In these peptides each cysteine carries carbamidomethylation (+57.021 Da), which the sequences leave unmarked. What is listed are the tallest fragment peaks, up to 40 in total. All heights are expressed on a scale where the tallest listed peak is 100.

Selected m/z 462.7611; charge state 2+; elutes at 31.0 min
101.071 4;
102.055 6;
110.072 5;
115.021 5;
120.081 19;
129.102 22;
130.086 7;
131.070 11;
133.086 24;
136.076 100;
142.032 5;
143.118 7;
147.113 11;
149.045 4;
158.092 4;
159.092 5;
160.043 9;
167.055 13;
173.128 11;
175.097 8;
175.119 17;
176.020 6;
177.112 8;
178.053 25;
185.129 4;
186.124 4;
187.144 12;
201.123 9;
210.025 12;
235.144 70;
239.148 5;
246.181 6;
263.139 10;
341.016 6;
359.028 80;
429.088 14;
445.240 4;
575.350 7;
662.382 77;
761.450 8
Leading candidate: YVSISSLR (very high)
Mods: none
Chemical formula: C41H69N11O13
Monoisotopic mass: 923.5076 Da
Precursor mass error: +0.0 ppm
Cleavages seen: 4 of 7
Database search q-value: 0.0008
From protein: VWFD domain-containing protein (BOX15_Mlig026350g1, A0A267GUZ7)
Residues: 5498-5505
Identified fragments: Imm-Y (136.08) | y1-NH3 (158.09) | int. SI-CO (173.13) | y1 (175.12) | int. SI (201.12) | a2 (235.14) | b2 (263.14) | b4-H2O (445.24) | y5 (575.35) | y6 (662.38) | y7 (761.45)

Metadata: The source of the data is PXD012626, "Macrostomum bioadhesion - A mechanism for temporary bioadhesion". Sampled organism(s): Macrostomum lignano. Sample details: strain: DV1; material: adhesive footprints. The digest was prepared with trypsin. Acquired on Q Exactive with HCD.